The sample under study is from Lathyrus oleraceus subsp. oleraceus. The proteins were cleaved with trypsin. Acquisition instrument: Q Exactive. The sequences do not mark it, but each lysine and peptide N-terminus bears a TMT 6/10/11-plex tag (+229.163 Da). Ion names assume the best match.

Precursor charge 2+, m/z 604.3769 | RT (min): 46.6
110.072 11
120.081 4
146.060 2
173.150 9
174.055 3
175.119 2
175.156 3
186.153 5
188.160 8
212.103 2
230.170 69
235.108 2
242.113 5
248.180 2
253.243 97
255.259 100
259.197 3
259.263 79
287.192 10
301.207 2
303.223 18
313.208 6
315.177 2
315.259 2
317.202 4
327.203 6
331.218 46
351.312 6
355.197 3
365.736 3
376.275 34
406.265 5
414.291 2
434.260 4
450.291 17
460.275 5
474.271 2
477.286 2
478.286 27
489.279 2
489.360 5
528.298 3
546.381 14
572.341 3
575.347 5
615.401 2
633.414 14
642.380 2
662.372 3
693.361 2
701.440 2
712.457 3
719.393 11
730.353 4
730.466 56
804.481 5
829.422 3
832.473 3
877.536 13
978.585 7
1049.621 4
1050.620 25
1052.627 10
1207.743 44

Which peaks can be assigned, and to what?
376.275 (y1), 489.360 (y2), 546.381 (y3), 633.414 (y4), 730.466 (y5), 365.736 (y5²⁺), 877.536 (y6), 331.218 (b1), 478.286 (b2), 662.372 (b4), 719.393 (b5), 832.473 (b6), 615.401 (y4-H2O), 712.457 (y5-H2O), 460.275 (b2-H2O), 303.223 (a1), 450.291 (a2), 804.481 (a6), 1207.743 (precursor), 242.113 (int(PSG)), 355.197 (int(PSGI)), 120.081 (imm(F)), 230.170 (intact tag)

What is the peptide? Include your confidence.
- TFPSGIK, probability 0.99

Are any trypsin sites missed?
Zero missed sites.

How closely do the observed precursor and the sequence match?
The calculated m/z equals 604.3762; accordingly, the error equals +1.2 ppm.

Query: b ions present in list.
b1, b2, b4, b5 and b6.